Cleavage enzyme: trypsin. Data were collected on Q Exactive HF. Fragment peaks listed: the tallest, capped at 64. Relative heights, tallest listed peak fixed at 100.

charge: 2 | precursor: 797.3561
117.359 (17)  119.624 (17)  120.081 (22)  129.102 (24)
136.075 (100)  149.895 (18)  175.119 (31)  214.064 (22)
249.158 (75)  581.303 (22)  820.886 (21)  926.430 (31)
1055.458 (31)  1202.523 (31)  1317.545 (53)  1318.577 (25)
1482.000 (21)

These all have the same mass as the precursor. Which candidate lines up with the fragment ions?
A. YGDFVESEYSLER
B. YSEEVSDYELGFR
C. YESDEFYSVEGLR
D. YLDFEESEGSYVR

It's D: YLDFEESEGSYVR.

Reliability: 99%
Ion assignments: 175.119 (y1), 581.303 (y5), 926.430 (y8), 1055.458 (y9), 1202.523 (y10), 1317.545 (y11), 249.158 (a2), 120.081 (F immonium), 136.075 (Y immonium)